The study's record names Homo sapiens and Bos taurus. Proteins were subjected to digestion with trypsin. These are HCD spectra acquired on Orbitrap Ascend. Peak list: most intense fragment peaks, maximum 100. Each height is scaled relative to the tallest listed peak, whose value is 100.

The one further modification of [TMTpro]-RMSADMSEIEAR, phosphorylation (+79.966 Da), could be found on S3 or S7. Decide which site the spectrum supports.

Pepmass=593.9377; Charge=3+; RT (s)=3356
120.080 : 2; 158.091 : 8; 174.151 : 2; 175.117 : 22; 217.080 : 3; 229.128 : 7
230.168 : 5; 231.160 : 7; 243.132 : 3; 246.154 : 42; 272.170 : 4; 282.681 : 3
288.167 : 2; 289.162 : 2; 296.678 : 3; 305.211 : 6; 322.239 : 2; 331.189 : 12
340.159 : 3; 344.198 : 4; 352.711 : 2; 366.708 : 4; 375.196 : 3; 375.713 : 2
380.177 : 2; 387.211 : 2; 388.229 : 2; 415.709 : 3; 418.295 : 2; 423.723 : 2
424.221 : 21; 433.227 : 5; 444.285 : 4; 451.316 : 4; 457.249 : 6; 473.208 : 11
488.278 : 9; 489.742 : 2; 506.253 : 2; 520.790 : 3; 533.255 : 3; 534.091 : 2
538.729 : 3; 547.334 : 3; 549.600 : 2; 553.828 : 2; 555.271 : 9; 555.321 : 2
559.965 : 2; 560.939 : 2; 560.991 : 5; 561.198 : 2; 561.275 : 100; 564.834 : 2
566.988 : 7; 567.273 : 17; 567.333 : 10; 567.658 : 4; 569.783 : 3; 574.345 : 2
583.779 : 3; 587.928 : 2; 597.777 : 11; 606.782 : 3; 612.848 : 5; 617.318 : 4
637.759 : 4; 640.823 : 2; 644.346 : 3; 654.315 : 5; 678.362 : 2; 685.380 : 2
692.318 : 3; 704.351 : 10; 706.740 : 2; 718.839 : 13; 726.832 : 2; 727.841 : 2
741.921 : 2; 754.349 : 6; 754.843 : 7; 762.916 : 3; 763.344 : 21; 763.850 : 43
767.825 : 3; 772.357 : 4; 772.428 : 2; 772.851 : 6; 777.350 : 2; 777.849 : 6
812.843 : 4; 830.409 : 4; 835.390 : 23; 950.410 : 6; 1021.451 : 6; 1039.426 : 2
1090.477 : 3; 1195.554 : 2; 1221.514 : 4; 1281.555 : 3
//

Ion(s) b(5)^2 at 473.208, y(6) at 704.351 and y(7) at 835.390: match for S3, no match for S7. The answer is S3, corresponding to [TMTpro]-RMS[Phospho]ADMSEIEAR.

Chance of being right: 0.99
Fragment assignments:
158.091	y(1)-NH3
175.117	y(1)
217.080	internal SE
229.128	y(2)-NH3
231.160	b(1)^2
243.132	internal EI
246.154	y(2)
288.167	b(2)-NH3^2
296.678	b(2)^2
305.211	cleaved tag
331.189	b(3)-H3PO4^2
366.708	b(4)-H3PO4^2
375.196	y(3)
380.177	b(3)^2
424.221	b(5)-H3PO4^2
473.208	b(5)^2
488.278	y(4)
489.742	b(6)-H3PO4^2
533.255	b(7)-H3PO4^2
538.729	b(6)^2
561.275	parent-H3PO4^3
574.345	b(2)-H2O
587.928	parent-H2O^3
597.777	b(8)-H3PO4^2
617.318	y(5)
637.759	b(8)-H2O^2
654.315	b(9)-H3PO4^2
704.351	y(6)
718.839	b(10)-H3PO4^2
754.349	b(11)-H3PO4^2
767.825	b(10)^2
835.390	y(7)
950.410	y(8)
1021.451	y(9)
1090.477	y(10)-H3PO4
1221.514	y(11)-H3PO4